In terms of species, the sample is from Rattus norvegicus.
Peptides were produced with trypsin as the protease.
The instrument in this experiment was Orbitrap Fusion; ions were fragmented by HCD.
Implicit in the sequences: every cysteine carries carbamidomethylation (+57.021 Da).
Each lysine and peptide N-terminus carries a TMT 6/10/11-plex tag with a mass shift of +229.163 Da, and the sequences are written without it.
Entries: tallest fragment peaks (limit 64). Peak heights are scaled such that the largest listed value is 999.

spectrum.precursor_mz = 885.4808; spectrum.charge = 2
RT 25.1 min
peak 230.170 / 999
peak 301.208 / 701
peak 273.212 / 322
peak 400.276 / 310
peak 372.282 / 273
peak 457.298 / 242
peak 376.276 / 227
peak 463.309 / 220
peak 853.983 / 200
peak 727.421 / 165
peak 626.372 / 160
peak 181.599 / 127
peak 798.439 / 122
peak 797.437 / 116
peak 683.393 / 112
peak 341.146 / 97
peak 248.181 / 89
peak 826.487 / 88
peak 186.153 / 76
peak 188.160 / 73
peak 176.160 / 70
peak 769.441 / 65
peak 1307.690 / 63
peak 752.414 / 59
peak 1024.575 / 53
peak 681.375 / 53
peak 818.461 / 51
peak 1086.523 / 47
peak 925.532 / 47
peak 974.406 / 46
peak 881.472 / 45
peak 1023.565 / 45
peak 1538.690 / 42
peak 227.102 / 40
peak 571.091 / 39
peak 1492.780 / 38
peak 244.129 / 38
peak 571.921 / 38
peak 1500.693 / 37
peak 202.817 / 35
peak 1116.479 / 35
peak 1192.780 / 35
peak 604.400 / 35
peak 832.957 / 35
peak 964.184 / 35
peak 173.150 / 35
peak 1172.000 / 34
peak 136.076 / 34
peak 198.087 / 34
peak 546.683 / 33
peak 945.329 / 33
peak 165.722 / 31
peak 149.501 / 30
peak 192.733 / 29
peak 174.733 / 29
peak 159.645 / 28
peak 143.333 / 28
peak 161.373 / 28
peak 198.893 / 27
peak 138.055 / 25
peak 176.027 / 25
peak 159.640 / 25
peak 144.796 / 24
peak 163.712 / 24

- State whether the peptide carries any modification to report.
  Yes, record oxidation on M7.

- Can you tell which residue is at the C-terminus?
  K, lysine.

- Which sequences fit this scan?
  AVGPENM(+15.99)VTYSK
How sure: 99%

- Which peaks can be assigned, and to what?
  376.276 is y1, 463.309 is y2, 626.372 is y3, 727.421 is y4, 826.487 is y5, 301.208 is b1, 400.276 is b2, 457.298 is b3, 683.393 is b5, 797.437 is b6, 1023.565 is y7-CH4SO, 273.212 is a1, 372.282 is a2, 769.441 is a6, 227.102 is int(PE), 341.146 is int(PEN), 136.076 is immonium Y, 230.170 is cleaved tag, 1024.575 is y7-CH4SO isotope

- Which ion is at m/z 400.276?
  The peak at m/z 400.276 is assigned to b2, which represents the first 2 residues (AV), charge 1+.

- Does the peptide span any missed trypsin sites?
  No, none.

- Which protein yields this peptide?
  OX-2 membrane glycoprotein (Cd200, P04218), residues 69 to 80.

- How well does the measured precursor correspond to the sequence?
  Calc. m/z 885.4790, error +2.0 ppm.